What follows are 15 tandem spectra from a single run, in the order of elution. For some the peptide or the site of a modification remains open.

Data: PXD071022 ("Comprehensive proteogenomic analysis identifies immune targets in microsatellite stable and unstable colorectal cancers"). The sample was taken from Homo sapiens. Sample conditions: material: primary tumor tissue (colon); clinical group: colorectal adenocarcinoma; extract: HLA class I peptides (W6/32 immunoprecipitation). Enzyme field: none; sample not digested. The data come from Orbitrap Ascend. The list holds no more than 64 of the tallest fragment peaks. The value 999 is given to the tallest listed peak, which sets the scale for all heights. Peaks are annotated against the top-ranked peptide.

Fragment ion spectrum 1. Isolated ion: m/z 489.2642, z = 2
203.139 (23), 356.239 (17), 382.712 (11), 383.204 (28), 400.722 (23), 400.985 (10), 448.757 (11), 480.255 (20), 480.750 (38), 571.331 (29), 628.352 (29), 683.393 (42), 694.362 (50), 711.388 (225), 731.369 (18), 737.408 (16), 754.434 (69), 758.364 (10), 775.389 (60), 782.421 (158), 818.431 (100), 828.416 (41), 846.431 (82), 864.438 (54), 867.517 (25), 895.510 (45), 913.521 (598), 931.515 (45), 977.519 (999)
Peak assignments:
ion	m/z
y2 +AL	203.14
b3 +RAK	356.24
b5 +SQ	571.33
b6 +G	628.35
b7 +M[Oxidation]	775.39
b8 +A	846.43
b7-CH4SO	711.39
b7-NH3	758.36
b8-H2O	828.42
a8	818.43
precursor-H2O^2+	480.26
precursor-NH3^2+	480.75
precursor	977.52
Peptide call: RAKSQGM[Oxidation]AL
Match confidence: high, 90%
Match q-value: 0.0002

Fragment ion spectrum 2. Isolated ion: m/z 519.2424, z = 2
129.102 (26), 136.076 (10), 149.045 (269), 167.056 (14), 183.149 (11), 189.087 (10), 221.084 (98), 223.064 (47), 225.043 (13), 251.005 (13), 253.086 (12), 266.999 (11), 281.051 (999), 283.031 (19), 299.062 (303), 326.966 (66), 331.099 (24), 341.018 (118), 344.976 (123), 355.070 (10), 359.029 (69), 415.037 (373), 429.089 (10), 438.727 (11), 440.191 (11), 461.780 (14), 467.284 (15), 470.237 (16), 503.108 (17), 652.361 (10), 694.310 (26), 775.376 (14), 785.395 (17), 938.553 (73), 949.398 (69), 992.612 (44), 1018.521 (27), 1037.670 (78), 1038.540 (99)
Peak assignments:
ion	m/z
y2 +SM[Oxidation]	253.09
b7	785.40
y2-CH4SO	189.09
Peptide call: KPFPNSNSM[Oxidation]
Match confidence: low, 60%

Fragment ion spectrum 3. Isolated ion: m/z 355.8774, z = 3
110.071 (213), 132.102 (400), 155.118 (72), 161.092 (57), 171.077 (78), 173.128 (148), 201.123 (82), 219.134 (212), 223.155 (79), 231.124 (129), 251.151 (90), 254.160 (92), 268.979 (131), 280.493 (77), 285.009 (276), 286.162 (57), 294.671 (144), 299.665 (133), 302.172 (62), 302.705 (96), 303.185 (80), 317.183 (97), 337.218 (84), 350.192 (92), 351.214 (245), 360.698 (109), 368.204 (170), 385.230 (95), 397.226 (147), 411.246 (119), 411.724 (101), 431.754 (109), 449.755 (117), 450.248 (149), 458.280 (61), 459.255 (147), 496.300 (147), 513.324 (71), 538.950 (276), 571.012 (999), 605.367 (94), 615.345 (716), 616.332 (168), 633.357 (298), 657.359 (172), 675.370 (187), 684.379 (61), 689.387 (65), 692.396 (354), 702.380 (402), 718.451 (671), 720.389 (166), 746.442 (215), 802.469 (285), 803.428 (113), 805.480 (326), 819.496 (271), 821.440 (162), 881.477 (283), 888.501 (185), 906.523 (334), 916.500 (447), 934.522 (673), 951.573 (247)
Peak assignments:
ion	m/z
y1 +L	132.10
y2 +S	219.13
y8	951.57
b3 +NPR	368.20
b4 +K	496.30
b5 +H	633.36
b5^2+	317.18
b6 +I	746.44
b8 +TS	934.52
y2-H2O	201.12
y3-H2O	302.17
b3-H2O	350.19
b5-H2O	615.35
b5-NH3	616.33
b8-NH3^2+	459.26
a5	605.37
a6	718.45
a8	906.52
immonium H	110.07
Peptide call: NPRKHITSL
Match confidence: very high, 99%
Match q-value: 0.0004

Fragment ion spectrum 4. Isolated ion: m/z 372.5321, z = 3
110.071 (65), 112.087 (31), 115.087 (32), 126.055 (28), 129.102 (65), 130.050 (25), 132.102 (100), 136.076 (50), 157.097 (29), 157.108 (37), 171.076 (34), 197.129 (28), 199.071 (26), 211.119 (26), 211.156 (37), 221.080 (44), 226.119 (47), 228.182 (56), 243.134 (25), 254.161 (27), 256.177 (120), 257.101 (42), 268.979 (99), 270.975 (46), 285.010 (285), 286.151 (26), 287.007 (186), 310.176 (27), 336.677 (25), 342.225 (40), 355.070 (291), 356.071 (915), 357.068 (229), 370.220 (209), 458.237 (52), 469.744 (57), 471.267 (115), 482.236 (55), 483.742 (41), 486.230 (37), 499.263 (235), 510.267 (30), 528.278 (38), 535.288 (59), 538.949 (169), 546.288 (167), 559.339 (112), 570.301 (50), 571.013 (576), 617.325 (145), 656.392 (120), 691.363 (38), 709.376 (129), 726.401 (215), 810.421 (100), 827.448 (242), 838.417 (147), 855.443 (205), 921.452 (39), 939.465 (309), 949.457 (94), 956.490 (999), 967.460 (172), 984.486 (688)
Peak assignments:
ion	m/z
y1 +L	132.10
y4 +REE	546.29
y5 +A	617.33
b2 +RV	256.18
b3 +N	370.22
b4 +E	499.26
b5 +A	570.30
b6 +R	726.40
b7 +E	855.44
b8 +E	984.49
y2-H2O	243.13
y4-H2O	528.28
b4-NH3	482.24
b6-NH3	709.38
b7-NH3	838.42
b8-NH3	967.46
b8-H2O^2+	483.74
a2	228.18
a3	342.23
a4	471.27
a7	827.45
a8	956.49
internal EARE	486.23
immonium R-NH3	112.09
Peptide call: RVNEAREEL
Match confidence: very high, 99%
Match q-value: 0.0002

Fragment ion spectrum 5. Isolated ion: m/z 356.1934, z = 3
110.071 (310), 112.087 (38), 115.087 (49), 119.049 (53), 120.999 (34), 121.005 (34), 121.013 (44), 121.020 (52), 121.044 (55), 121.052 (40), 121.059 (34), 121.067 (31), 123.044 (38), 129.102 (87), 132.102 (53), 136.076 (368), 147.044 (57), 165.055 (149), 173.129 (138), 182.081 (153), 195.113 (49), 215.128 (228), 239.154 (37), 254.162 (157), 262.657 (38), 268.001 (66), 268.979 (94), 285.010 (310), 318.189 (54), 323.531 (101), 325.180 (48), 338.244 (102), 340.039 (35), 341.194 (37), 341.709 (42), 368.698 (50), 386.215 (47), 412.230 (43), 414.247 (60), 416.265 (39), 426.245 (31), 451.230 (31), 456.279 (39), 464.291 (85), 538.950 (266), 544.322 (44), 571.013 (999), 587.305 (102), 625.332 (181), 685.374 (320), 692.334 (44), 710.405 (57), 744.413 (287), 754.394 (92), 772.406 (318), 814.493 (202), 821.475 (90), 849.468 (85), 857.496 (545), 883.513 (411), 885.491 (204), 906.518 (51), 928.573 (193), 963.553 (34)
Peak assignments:
ion	m/z
y1 +Y	182.08
y5	625.33
b2 +RP	254.16
b3 +S	341.19
b6 +TSR	685.37
b7 +S	772.41
b8 +L	885.49
b7-H2O	754.39
a7	744.41
a8	857.50
immonium R-NH3	112.09
immonium Y	136.08
Peptide call: RPSTSRSLY
Match confidence: very high, 99%
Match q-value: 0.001

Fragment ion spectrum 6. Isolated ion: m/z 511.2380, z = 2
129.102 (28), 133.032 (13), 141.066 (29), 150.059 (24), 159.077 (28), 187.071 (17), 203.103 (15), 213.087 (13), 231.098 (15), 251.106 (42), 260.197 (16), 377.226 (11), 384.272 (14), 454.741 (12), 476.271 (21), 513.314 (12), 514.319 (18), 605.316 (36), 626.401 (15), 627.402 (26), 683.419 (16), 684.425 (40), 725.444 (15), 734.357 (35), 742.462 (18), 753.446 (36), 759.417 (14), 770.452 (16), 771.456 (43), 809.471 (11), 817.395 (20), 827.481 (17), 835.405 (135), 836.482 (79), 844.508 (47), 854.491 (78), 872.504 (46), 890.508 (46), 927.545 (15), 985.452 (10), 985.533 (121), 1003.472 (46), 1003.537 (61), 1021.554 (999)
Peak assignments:
ion	m/z
y2 +KL	260.20
y4 +SE	476.27
y5 +E	605.32
y6 +E	734.36
y7 +T	835.41
b2 +GE	187.07
y7-H2O	817.40
a2	159.08
Peptide call: GETEESEKL
Match confidence: high, 90%
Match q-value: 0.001
Probably co-isolated: RVKEIGSTM (2+), giving y1 150.06, y2 251.11, b3 384.27, b4 513.31, b5 626.40, b6 683.42, b7 770.45

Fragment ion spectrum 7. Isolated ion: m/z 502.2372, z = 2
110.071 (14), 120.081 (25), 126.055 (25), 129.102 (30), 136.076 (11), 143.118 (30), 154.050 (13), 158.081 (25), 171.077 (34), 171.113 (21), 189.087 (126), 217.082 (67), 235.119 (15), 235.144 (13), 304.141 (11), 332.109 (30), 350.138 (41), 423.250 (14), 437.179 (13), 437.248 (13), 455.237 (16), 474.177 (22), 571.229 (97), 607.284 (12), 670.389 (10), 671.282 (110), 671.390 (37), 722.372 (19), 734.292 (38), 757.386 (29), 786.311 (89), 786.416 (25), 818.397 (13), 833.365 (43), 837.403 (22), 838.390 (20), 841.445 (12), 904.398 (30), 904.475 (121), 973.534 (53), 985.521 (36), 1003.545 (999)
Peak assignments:
ion	m/z
y4	474.18
y5 +P	571.23
y6 +Y	734.29
y7 +V	833.37
y8 +A	904.40
b2 +VA	171.11
a2	143.12
immonium H	110.07
immonium Y	136.08
Peptide call: VAVYPHNGM[Oxidation]
Match confidence: high, 85%
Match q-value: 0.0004
Probably co-isolated: SEDPSHPSM[Oxidation] (2+), giving b2 217.08, b3 332.11, y3 350.14, y6 671.28, y7 786.31

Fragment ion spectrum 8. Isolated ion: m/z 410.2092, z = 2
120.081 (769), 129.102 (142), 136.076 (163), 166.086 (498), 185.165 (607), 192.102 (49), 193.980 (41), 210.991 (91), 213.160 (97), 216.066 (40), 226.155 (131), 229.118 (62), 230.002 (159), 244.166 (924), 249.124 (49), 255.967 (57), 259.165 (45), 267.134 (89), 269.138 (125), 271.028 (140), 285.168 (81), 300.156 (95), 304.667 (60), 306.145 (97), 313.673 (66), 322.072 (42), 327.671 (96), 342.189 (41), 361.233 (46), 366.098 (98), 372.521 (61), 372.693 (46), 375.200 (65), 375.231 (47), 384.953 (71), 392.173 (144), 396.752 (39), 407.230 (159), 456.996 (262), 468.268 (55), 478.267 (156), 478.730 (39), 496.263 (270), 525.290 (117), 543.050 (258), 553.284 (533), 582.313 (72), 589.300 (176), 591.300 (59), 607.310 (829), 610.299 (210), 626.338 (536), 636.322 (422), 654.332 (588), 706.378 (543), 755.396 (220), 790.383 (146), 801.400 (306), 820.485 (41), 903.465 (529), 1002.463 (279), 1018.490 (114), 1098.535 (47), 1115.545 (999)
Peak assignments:
ion	m/z
y1 +F	166.09
y2 +T	267.13
b3 +GAR	285.17
b4 +G	342.19
b6 +PG	496.26
b7 +G	553.28
b8 +T	654.33
b8^2+	327.67
y2-H2O	249.12
y3-H2O	306.15
y8-H2O^2+	372.69
b8-H2O	636.32
a6	468.27
a7	525.29
a8	626.34
immonium F	120.08
Peptide call: GARGPGGTF
Match confidence: very high, 99%
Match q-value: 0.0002

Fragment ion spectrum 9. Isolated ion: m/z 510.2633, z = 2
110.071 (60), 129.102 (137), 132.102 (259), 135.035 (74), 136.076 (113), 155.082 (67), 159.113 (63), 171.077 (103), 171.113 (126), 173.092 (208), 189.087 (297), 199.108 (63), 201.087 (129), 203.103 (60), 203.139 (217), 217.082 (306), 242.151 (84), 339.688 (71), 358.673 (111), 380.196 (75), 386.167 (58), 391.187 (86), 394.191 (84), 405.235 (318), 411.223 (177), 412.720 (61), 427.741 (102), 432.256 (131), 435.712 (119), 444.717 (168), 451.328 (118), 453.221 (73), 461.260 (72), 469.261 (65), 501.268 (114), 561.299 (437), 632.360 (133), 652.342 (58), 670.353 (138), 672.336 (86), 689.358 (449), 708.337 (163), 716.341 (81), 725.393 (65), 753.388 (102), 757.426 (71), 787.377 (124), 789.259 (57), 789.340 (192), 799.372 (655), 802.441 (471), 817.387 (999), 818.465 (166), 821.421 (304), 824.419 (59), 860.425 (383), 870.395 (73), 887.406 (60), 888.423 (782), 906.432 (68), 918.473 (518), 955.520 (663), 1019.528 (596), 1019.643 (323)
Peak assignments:
ion	m/z
y1 +L	132.10
y2 +A	203.14
y6	708.34
y7 +I	821.42
y8 +P	918.47
b2 +TP	199.11
b6	670.35
b7 +M[Oxidation]	817.39
b8 +A	888.42
b8^2+	444.72
y7-CH4SO	757.43
b6-H2O	652.34
b7-CH4SO	753.39
b7-H2O	799.37
b8-H2O^2+	435.71
a2	171.11
a8	860.43
internal PIRDSM[Oxidation]	716.34
Peptide call: TPIRDSM[Oxidation]AL
Match confidence: very high, 99%
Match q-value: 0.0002

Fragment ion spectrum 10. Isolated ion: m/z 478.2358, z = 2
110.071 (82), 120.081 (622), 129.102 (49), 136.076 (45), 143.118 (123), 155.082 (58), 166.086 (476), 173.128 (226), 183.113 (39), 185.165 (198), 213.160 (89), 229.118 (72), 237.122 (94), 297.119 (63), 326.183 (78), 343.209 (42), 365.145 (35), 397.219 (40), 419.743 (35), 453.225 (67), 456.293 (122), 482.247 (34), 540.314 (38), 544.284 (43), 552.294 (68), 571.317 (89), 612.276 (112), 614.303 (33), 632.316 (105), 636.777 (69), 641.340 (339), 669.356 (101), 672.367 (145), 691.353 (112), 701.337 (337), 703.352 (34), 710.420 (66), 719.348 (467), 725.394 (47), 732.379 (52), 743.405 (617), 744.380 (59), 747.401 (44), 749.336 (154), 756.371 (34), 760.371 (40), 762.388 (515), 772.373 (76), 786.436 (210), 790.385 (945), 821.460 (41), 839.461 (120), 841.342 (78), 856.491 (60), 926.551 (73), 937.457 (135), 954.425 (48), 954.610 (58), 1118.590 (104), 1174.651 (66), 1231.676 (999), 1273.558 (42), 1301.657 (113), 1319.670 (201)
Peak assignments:
ion	m/z
y1 +F	166.09
y2 +A	237.12
b6	632.32
b7 +S	719.35
b8 +A	790.39
b6-H2O	614.30
b7-H2O	701.34
b8-H2O	772.37
a7	691.35
a8	762.39
immonium F	120.08
Peptide call: SPRFSGSAF
Match confidence: high, 90%
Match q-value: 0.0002

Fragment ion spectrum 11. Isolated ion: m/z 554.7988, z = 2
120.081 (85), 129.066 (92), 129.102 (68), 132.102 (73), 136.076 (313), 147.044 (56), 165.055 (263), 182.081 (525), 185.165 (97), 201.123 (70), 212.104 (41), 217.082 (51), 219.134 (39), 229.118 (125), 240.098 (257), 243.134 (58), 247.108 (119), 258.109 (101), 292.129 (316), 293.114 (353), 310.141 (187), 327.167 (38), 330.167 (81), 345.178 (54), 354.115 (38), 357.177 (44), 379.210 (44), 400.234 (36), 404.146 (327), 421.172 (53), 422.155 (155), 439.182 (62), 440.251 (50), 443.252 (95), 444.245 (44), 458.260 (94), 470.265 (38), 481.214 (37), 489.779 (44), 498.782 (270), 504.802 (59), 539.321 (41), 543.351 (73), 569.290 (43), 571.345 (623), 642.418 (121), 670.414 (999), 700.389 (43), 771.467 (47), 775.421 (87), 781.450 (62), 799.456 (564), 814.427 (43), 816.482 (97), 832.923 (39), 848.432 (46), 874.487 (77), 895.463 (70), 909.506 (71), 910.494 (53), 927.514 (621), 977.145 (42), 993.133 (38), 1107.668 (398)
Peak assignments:
ion	m/z
y1 +Y	182.08
y2 +Q	310.14
y3 +E	439.18
b3 +KSE	345.18
b4 +L	458.26
b5 +L	571.35
b6 +V	670.41
b7 +E	799.46
b7^2+	400.23
b8 +Q	927.51
y2-H2O	292.13
y2-NH3	293.11
y3-H2O	421.17
y3-NH3	422.16
b3-H2O	327.17
b4-H2O	440.25
b7-H2O	781.45
b8-H2O	909.51
b8-NH3	910.49
a5	543.35
a6	642.42
a7	771.47
internal VE-CO	201.12
internal SE	217.08
internal VE	229.12
internal EQ-H2O	240.10
internal EL	243.13
internal EQ	258.11
internal SEL	330.17
internal VEQ	357.18
internal SELL	443.25
internal LVEQ	470.27
immonium Y	136.08
Peptide call: KSELLVEQY
Match confidence: very high, 99%
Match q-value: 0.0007

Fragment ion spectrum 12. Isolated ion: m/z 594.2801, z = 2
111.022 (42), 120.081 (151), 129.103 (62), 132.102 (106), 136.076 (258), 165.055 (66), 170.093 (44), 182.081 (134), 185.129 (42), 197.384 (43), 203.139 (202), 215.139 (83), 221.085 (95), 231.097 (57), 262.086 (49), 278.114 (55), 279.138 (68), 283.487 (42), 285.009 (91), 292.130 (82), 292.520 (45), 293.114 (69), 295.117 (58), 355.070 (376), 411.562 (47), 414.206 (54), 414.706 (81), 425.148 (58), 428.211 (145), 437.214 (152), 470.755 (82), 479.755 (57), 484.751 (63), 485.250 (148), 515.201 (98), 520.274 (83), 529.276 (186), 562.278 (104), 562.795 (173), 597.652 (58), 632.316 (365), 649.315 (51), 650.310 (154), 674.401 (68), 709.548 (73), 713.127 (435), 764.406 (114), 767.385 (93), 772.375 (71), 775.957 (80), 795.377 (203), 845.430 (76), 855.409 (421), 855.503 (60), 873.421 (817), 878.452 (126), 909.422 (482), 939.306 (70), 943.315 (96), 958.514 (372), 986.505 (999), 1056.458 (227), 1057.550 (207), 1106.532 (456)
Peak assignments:
ion	m/z
y1 +L	132.10
y2 +M[Oxidation]	279.14
b3 +REQ	414.21
b4 +A	485.25
b5 +F	632.32
b6 +Y	795.38
b7 +N	909.42
b8 +M[Oxidation]	1056.46
y2-CH4SO	215.14
a6	767.39
precursor-CH4SO^2+	562.28
internal YNM[Oxidation]	425.15
immonium F	120.08
immonium Y	136.08
Peptide call: REQAFYNM[Oxidation]L
Match confidence: very high, 99%
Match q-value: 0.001
Probably co-isolated: RPPNYSGTIAL (2+), giving y2 203.14, b7 772.38, b8 873.42, b9 986.51, b10 1057.55

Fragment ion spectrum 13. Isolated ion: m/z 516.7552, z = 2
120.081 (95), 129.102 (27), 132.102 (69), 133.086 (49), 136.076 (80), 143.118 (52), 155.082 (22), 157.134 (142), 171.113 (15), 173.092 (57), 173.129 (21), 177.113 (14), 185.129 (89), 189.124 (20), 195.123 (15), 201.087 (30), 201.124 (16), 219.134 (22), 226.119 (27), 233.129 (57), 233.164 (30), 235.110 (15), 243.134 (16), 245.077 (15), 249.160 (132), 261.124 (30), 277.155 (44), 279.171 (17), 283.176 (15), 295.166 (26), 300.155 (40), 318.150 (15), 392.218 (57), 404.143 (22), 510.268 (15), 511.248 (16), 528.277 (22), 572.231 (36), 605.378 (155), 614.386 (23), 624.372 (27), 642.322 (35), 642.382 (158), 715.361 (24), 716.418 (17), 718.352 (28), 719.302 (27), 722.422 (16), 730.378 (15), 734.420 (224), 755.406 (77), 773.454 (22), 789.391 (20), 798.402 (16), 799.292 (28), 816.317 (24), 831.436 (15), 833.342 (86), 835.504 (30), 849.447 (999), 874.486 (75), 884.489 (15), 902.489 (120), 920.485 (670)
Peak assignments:
ion	m/z
y1 +L	132.10
y2 +G	189.12
y7	715.36
b2 +YP	261.12
b5 +GPI	528.28
y2-H2O	171.11
b5-H2O	510.27
a2	233.13
immonium Y	136.08
Peptide call: YPGPIDNSGL
Match confidence: moderate, 80%

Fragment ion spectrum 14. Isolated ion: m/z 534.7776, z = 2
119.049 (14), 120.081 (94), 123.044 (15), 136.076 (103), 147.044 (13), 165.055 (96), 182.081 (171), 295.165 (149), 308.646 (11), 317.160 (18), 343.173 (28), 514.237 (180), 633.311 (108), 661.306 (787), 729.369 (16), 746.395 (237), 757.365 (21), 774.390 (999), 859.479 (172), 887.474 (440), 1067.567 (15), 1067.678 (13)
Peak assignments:
ion	m/z
y1 +Y	182.08
y2 +L	295.17
b3 +RAD	343.17
b5 +GN	514.24
b6 +F	661.31
b7 +L	774.39
b8 +L	887.47
b7-NH3	757.37
a6	633.31
a7	746.40
a8	859.48
immonium F	120.08
immonium Y	136.08
Peptide call: RADGNFLLY
Match confidence: very high, 99%
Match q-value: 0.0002

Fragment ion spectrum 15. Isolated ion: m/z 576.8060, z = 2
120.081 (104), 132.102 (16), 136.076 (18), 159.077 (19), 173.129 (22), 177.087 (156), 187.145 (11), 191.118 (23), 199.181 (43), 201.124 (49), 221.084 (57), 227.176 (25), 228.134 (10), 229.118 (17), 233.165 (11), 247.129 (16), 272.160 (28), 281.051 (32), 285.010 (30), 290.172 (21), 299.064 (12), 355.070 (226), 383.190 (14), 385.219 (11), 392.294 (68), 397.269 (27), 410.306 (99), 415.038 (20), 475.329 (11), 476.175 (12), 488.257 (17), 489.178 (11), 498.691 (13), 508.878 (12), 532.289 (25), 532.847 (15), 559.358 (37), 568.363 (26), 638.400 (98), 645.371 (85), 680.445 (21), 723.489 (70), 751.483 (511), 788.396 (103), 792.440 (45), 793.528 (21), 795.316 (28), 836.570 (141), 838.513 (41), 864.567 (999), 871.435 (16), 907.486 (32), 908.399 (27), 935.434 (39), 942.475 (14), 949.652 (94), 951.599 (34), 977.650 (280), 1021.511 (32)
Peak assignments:
ion	m/z
y1 +L	132.10
y2 +D	247.13
b3 +REV	385.22
b4 +F	532.29
b5 +L	645.37
b6 +F	792.44
b8 +ND	1021.51
y2-H2O	229.12
immonium F	120.08
Peptide call: REVFLFNDL
Match confidence: high, 90%
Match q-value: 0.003